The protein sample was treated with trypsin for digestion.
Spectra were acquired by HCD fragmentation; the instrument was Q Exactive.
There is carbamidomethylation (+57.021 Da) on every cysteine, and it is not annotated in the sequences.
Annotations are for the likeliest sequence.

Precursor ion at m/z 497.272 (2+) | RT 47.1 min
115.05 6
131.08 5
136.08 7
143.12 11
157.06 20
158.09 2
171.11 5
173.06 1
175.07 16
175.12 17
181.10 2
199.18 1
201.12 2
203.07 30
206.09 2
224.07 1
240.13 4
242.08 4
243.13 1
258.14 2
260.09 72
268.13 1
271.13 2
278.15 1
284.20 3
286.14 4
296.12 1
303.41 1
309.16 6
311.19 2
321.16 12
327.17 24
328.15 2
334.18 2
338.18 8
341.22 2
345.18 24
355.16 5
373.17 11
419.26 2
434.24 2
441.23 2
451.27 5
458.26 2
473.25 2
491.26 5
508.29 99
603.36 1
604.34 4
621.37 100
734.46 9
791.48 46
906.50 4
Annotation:
| m/z | ion |
|---|---|
| 175.12 | y1 +R |
| 338.18 | y2 +Y |
| 451.27 | y3 +L |
| 508.29 | y4 +G |
| 621.37 | y5 +I |
| 311.19 | y5^2 |
| 734.46 | y6 +L |
| 791.48 | y7 +G |
| 906.50 | y8 +D |
| 203.07 | b2 +SD |
| 260.09 | b3 +G |
| 373.17 | b4 +L |
| 158.09 | y1-NH3 |
| 321.16 | y2-NH3 |
| 434.24 | y3-NH3 |
| 491.26 | y4-NH3 |
| 604.34 | y5-NH3 |
| 242.08 | b3-H2O |
| 355.16 | b4-H2O |
| 175.07 | a2 |
| 345.18 | a4 |
| 143.12 | int. GL-CO |
| 171.11 | int. GL |
| 173.06 | int. DG |
| 284.20 | int. GLI |
| 286.14 | int. DGL |
| 334.18 | int. GLY |
| 341.22 | int. GLIG |
| 136.08 | imm. Y |
Rank 1: SDGLIGLYR (very strong)
Elemental formula: C44H72N12O14
Matched intensity: 85%
Bond coverage: 8 of 8
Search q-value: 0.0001